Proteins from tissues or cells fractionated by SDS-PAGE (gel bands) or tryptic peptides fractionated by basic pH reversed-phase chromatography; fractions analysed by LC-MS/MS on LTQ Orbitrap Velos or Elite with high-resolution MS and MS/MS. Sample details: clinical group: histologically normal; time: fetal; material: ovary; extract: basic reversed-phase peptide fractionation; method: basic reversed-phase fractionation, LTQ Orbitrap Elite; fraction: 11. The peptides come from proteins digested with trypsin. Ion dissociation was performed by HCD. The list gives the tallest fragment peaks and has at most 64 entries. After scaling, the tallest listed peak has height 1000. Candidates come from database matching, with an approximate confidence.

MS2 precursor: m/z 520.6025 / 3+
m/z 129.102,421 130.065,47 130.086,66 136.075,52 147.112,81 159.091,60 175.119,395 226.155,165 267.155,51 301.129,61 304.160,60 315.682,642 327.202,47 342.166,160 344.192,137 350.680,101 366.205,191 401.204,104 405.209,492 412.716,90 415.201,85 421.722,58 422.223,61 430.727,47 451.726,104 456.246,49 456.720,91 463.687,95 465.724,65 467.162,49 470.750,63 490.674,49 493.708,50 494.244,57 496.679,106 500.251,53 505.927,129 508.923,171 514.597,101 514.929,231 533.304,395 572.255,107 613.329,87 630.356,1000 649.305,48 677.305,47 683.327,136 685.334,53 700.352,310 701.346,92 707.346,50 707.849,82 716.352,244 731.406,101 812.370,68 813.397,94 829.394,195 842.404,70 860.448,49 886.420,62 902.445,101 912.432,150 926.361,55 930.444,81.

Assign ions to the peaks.
ion	m/z
y1	175.119
y2	304.160
y3	405.209
y4	533.304
y4++	267.155
y5	630.356
y5++	315.682
y6	731.406
y6++	366.205
y7	860.448
y7++	430.727
y11++	716.352
b5	700.352
b5++	350.680
b6	829.394
b6++	415.201
b7	930.444
b7++	465.724
y5-NH3	613.329
y7-H2O++	421.722
y11-H2O++	707.346
b5-NH3	683.327
b5-NH3++	342.166
b6-NH3	812.370
b7-H2O	912.432
b7-H2O++	456.720
a7	902.445
prec-H2O+++	514.597
prec-NH3+++	514.929
int. PK	226.155
int. TPK	327.202
int. ETPK	456.246
int. NRWD	572.255
immonium W	159.091
y7-H2O++ isotope	422.223
y11-H2O++ isotope	707.849

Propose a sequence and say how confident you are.
  KNRWDETPKTER: 0.99

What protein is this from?
Splicing factor 3B subunit 1 (SF3B1, O75533), residues 290 to 301.

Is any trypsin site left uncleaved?
The enzyme failed to cut after K1, R3 and K9, giving a count of 3.

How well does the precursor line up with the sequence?
Since the calculated m/z is 520.6023, the error works out to +0.3 ppm.

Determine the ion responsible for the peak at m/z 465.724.
The ion b7++ accounts for m/z 465.724: the first 7 residues (KNRWDET), charge 2+.